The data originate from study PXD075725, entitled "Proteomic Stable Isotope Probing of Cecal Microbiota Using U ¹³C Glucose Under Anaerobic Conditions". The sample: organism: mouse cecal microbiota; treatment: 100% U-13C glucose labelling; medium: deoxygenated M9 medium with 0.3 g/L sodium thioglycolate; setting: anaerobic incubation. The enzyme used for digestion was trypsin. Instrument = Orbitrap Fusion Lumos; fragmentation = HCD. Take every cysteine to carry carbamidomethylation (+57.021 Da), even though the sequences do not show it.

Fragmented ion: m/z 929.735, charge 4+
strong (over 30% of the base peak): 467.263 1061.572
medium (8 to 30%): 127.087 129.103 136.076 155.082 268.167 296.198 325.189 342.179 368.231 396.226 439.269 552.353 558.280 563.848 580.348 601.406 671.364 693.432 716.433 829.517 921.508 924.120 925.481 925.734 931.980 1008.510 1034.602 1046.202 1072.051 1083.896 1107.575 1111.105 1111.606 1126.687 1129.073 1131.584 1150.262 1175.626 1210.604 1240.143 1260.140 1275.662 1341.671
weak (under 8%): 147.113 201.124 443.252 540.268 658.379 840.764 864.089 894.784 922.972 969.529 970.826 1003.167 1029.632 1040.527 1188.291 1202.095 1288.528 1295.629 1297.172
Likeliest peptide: GPLGAALLNNLYVYNGAEHGHEANNPTVIDINKVK, very strong
Chemical formula: C165H259N47O51 | Calculated monoisotopic mass: 3714.9118 Da | Matched intensity: 66% | Bond coverage: 18 of 34 | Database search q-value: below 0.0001 | Order not shown by the fragments: G1-P2, N9-L11, G16-N25, T27-V28, I31-V34
Assignments: y1 +K (147.113), y5 (601.406), y6 +D (716.433), y7 +I (829.517), y9 +TV (1029.632), y10 +P (1126.687), y10++ (563.848), y20++ (1072.051), y21++ +N (1129.073), y22++ +Y (1210.604), y23++ +V (1260.140), y24++ +Y (1341.671), y24+++ (894.784), y27+++ +NNL (1008.510), y28+++ +L (1046.202), y29+++ +L (1083.896), y30+++ +A (1107.575), y32+++ +GA (1150.262), b2 +GP (155.082), b3 +L (268.167), b4 +G (325.189), b5 +A (396.226), b6 +A (467.263), b7 +L (580.348), b8 +L (693.432), b11 +NNL (1034.602), b25++ (1295.629), b25+++ (864.089), y1-H2O (129.103), y22-NH3++ (1202.095), a2 (127.087), a5 (368.231), a6 (439.269), a7 (552.353), precursor-NH3++++ (925.481), internal-TV (201.124), internal-LNN (342.179), imm. Y (136.076), precursor-NH3++++ isotope (925.734)